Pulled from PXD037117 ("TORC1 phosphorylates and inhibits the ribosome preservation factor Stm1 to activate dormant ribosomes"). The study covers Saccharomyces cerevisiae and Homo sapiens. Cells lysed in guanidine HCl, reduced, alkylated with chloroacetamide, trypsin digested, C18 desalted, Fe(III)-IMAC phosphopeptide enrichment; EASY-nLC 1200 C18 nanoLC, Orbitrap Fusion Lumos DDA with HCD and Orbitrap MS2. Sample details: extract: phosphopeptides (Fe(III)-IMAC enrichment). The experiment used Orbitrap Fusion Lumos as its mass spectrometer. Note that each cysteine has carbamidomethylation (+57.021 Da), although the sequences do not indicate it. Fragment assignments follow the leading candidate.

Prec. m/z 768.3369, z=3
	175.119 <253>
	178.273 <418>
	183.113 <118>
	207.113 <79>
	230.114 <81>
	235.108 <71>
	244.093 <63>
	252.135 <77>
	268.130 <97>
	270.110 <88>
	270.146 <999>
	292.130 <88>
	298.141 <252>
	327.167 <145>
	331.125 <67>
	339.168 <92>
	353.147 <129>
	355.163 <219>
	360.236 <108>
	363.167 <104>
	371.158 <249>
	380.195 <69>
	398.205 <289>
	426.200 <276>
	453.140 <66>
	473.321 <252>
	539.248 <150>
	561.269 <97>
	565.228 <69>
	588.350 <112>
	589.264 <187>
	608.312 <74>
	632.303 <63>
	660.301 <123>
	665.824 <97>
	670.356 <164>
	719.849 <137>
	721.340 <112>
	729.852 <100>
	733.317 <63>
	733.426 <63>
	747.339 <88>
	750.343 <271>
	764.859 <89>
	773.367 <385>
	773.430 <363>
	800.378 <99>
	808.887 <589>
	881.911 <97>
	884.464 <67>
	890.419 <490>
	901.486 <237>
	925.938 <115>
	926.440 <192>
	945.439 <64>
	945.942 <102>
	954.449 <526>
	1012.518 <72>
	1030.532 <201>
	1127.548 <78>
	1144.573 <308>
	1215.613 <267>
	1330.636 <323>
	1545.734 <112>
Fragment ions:
y1: 175.119
y3: 360.236
y4: 473.321
y5: 588.350
y7: 773.430
y8: 901.486
y9: 1030.532
y10: 1144.573
y11: 1215.613
y11 2+: 608.312
y12: 1330.636
y12 2+: 665.824
y13 2+: 729.852
y14: 1545.734
y14 2+: 773.367
y15 2+: 808.887
y16 2+: 890.419
y17 2+: 925.938
y18 2+: 954.449
b4: 453.140
y8-NH3: 884.464
y9-H2O: 1012.518
y10-NH3: 1127.548
y13-NH3 2+: 721.340
y14-NH3 2+: 764.859
y15-NH3 2+: 800.378
y16-NH3 2+: 881.911
y18-H2O 2+: 945.439
y18-NH3 2+: 945.942
b3-H3PO4: 298.141
b4-H3PO4: 355.163
b5-H3PO4: 426.200
b6-H3PO4: 589.264
b7-H3PO4: 660.301
b8-H3PO4: 747.339
int(AY-CO): 207.113
int(AY): 235.108
int(QD): 244.093
int(GAY): 292.130
int(SQD): 331.125
int(GAYA): 363.167
y17 2+ M+1: 926.440
Shortlist:
1. DS[+79.9663]LGAYASQDANEQGQDLGKR	very high, 99%
Mods: phosphorylation on S2
Cleavages seen: 16 of 20
Residues the ladder does not order: D1-L3, G15-Q16, G19-K20